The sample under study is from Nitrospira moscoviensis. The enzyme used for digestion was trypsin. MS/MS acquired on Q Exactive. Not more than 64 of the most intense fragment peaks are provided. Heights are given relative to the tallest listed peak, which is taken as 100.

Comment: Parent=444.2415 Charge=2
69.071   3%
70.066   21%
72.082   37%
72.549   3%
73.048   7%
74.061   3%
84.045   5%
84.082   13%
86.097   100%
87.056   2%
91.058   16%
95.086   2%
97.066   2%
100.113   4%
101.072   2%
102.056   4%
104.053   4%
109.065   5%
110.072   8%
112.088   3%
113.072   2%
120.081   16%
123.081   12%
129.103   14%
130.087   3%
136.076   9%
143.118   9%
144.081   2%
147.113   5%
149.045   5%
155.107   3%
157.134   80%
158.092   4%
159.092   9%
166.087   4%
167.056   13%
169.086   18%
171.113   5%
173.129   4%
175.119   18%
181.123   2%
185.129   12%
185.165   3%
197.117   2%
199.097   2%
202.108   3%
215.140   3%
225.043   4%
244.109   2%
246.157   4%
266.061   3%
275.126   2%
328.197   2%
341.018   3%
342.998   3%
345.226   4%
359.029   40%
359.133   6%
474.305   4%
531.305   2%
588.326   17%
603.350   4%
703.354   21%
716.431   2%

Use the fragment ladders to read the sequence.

The precursor's neutral mass is 886.468 Da, given m/z 444.2415 and charge 2+.

The y series goes from the C-terminus, and its starting value is water plus a proton (19.018):
y1 175.119: +156.101 = R
y2 246.157: +71.038 = A
y3 345.226: +99.069 = V
y4 531.305: +186.079 = W
y5 588.326: +57.021 = G
y6 703.354: +115.028 = D
Delta (MH+ - last y): 184.12 = possibly A + L/I

These singly charged ions give only part of the sequence: <gap 184.12>DGWVAR.

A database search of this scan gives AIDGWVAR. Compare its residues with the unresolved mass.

Gap 184.12 -> AI (184.121)
Calculated mass 886.466 Da; observed 886.468 Da.

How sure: almost certain
Peaks accounted for: 175.119 y1 | 246.157 y2 | 345.226 y3 | 531.305 y4 | 588.326 y5 | 703.354 y6 | 185.129 b2 | 158.092 y1-NH3 | 328.197 y3-NH3 | 157.134 a2 | 143.118 VA-CO internal | 171.113 VA internal | 244.109 GW internal | 72.082 V immonium | 86.097 L/I immonium | 112.088 R-NH3 immonium | 159.092 W immonium